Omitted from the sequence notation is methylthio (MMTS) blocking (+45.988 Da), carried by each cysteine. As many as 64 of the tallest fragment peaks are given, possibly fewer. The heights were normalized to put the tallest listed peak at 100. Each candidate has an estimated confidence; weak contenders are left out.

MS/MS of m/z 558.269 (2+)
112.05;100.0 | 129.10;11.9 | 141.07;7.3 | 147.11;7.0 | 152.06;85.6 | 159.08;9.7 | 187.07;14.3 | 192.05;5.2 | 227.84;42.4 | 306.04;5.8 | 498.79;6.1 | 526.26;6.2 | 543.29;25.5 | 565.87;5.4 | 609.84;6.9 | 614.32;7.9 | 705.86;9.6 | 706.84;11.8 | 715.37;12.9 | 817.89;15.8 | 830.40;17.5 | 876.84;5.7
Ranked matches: {"GEVDTAPQGNK": "99%"}
PTMs: none | Calculated monoisotopic mass: 1114.5255 Da | Bond coverage: 6 of 10 | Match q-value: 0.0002 | Protein match: DNA-binding protein RFX5 (RFX5, P48382) | Protein positions: 583-593 | Protein's organism: Homo sapiens | Observed mass: 1114.523 Da
Fragment matches: y1-H2O = 129.10, y1 = 147.11, a2 = 159.08, b2 = 187.07, y5-NH3 = 526.26, y5 = 543.29, y6 = 614.32, y7 = 715.37, y8 = 830.40

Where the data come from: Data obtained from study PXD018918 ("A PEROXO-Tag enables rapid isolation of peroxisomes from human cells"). Origin (species): Homo sapiens. The study introduces a peroxisome-targeted 3XHA epitope tag (PEROXO-Tag) and an anti-HA immunoprecipitation workflow for rapid isolation of peroxisomes from HEK293T cells, characterised by proteomics. Recorded for this sample: strain: HEK293T; material: whole-cell lysate; extract: none (whole-cell digest); pool: Control-PEROXO and HA-PEROXO cells combined, high pH fractionated. The peptides come from proteins digested with trypsin. Mass spectrometer: Q Exactive HF-X.